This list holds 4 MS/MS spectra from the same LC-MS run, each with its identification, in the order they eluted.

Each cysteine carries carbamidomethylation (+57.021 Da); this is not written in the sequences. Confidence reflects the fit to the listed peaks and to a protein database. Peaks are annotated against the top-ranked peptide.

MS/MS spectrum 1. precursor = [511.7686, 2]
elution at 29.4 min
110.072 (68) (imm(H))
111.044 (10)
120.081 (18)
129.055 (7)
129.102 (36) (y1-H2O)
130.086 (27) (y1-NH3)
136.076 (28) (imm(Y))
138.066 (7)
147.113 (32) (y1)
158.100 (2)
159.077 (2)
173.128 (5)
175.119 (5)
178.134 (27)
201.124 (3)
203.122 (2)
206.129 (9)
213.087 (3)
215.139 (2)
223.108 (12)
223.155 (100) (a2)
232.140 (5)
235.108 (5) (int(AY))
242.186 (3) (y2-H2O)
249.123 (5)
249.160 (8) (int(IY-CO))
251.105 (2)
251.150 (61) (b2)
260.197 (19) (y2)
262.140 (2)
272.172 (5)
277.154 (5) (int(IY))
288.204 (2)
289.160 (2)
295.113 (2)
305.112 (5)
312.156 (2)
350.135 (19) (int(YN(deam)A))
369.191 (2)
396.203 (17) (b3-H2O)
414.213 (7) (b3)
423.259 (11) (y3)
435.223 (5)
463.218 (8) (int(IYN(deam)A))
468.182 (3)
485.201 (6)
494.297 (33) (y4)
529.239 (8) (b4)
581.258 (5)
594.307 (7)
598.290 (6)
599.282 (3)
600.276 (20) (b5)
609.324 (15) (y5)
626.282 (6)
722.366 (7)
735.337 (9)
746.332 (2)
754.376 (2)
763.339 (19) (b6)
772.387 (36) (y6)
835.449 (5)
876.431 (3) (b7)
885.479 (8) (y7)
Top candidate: HIYN(deam)AYLK
Est. probability: 99%
Formula: C49H71N11O13
Theoretical neutral mass: 1021.5233 Da
Precursor error: -0.6 ppm
Bonds covered: 7 of 7
Precursor neutral mass: 1021.523 Da

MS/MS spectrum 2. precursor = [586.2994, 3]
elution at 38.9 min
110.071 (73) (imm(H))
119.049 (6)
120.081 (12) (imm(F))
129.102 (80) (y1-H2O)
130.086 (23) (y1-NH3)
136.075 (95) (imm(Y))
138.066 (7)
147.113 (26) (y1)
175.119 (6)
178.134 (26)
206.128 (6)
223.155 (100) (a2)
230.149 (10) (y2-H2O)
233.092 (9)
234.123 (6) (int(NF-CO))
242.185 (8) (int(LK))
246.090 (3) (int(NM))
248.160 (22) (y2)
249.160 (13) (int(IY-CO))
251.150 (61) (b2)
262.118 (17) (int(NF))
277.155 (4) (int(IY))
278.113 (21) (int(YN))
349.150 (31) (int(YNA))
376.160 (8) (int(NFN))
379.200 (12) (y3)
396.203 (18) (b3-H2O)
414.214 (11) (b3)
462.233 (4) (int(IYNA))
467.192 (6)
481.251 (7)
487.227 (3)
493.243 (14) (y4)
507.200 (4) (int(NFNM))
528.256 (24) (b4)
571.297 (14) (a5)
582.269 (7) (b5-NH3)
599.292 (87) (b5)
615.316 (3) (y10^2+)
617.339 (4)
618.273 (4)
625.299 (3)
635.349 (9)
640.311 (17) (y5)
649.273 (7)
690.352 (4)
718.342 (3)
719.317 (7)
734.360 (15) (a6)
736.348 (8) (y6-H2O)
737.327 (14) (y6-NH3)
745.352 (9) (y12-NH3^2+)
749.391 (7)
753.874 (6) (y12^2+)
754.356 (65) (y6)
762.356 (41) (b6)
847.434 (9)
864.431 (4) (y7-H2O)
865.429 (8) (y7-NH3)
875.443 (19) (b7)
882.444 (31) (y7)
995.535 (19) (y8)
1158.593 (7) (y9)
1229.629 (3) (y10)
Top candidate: HIYNAYLKNFNMTK
Est. probability: 99%
Formula: C81H121N21O21S
Theoretical neutral mass: 1755.8767 Da
Precursor error: -0.2 ppm
Bonds covered: 12 of 13
Precursor neutral mass: 1755.876 Da

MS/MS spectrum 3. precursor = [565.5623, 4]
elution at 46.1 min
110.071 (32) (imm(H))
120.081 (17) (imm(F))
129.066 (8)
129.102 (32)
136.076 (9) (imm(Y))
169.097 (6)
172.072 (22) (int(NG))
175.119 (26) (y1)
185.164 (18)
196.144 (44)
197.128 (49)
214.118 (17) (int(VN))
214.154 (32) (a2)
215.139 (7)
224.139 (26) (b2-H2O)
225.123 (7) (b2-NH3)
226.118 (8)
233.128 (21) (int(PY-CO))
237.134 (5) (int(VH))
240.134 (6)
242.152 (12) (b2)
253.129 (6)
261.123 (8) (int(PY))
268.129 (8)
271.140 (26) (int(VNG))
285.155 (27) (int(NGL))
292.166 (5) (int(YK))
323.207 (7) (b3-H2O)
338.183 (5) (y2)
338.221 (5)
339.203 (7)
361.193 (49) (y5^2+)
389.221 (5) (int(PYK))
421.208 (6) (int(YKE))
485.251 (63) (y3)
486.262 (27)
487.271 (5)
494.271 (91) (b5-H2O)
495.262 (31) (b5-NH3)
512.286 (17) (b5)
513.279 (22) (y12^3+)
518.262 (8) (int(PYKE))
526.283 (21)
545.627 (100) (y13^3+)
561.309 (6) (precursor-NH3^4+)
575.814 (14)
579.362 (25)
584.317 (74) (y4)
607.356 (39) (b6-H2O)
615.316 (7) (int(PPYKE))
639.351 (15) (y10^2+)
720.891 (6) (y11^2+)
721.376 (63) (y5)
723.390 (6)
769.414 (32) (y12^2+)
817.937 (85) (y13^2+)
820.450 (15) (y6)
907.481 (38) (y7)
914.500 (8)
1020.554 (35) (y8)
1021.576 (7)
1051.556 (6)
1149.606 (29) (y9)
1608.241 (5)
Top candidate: QLVNGLPPYKEISVHVFYR
Est. probability: 99%
Formula: C107H163N27O27
Theoretical neutral mass: 2258.2212 Da
Precursor error: -0.5 ppm
Bonds covered: 15 of 18
Precursor neutral mass: 2258.220 Da

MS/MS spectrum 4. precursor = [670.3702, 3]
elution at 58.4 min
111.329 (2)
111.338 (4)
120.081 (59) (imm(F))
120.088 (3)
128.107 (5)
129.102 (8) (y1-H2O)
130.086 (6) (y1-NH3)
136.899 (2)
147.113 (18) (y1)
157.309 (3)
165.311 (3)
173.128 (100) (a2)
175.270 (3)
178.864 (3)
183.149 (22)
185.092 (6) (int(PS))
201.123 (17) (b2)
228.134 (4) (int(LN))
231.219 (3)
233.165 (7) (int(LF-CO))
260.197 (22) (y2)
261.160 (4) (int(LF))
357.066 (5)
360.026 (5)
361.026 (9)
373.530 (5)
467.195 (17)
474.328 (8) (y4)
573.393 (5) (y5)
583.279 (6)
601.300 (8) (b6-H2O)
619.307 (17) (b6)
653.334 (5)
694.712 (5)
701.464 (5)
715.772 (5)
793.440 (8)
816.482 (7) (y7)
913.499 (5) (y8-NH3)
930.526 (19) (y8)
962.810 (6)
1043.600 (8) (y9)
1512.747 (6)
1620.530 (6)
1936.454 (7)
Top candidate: SIPSFSSLFLNDQVTLLK
Est. probability: 99%
Formula: C93H149N21O28
Theoretical neutral mass: 2008.0881 Da
Precursor error: +0.3 ppm
Bonds covered: 9 of 17
Precursor neutral mass: 2008.089 Da

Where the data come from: Material from Homo sapiens was analysed. Protease for the digest: trypsin. The technique used to fragment the peptides was HCD.